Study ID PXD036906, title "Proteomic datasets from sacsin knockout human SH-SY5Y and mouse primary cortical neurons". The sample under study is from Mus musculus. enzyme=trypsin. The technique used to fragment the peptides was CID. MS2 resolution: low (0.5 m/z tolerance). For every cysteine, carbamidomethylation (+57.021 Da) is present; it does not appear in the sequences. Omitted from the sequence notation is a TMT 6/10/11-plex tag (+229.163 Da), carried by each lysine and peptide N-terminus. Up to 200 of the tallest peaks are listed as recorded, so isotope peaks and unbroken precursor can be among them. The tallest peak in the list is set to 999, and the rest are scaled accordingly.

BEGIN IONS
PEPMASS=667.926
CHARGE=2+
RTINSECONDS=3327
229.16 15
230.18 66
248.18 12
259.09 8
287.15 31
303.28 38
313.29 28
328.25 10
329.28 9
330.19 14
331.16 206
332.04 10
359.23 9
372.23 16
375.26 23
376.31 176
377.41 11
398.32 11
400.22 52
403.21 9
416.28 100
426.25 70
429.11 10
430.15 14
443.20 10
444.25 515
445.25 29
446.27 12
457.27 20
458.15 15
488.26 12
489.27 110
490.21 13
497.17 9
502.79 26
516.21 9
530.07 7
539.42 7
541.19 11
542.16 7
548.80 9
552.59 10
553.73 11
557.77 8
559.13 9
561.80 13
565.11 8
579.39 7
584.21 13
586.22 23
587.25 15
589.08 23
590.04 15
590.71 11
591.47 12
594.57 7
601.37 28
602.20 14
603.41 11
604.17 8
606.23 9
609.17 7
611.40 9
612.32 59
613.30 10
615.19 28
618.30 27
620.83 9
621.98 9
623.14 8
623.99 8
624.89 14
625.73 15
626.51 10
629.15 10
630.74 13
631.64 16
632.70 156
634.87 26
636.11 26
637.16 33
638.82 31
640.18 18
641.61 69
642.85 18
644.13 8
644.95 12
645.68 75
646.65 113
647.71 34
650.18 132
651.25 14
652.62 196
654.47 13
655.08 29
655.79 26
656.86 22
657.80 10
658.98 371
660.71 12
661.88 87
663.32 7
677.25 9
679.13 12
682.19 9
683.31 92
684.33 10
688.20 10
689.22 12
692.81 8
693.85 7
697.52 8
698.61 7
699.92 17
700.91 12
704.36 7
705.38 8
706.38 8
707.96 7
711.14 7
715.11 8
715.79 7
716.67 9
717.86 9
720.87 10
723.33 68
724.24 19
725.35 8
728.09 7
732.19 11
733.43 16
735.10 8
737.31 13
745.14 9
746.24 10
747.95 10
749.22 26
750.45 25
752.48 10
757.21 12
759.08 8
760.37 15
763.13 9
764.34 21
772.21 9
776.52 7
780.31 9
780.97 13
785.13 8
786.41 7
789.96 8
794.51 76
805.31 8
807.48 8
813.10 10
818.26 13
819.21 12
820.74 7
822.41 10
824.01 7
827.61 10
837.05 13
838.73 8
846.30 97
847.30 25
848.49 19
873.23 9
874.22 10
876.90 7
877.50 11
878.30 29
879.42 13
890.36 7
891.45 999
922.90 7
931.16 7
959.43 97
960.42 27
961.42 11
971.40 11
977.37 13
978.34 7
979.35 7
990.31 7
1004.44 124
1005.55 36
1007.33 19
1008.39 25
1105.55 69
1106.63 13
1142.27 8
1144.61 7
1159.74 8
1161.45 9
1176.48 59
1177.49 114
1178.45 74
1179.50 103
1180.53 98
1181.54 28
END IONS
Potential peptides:
1. TLPAAYIK (confidence 99%)
Mods: only the fixed ones
Bonds covered: 7 of 7
From protein: Regulating synaptic membrane exocytosis protein 4 (Rims4, P60191)
Species: Mus musculus
Neutral mass: 1333.837 Da
Fragment annotation:
- y6, 891.45
- b2, 444.25
- prec-H2O^2, 658.98
- b1, 331.16
- y3, 652.62
- y1, 376.31
- y7, 1004.44
- y2, 489.27
- a2, 416.28
- b6, 846.30
- b7, 959.43
- b5, 683.31
- y5, 794.51
- b2-H2O, 426.25
- y4, 723.33
- b4, 612.32
- a1, 303.28
- y7 iso1, 1005.55
- b2 iso1, 445.25
- b7 iso1, 960.42
- y7^2, 502.79
- b6 iso1, 847.30
- y4 iso1, 724.24
- y2 iso1, 490.21
- y1 iso1, 377.41
- b5 iso1, 684.33
- b4 iso1, 613.30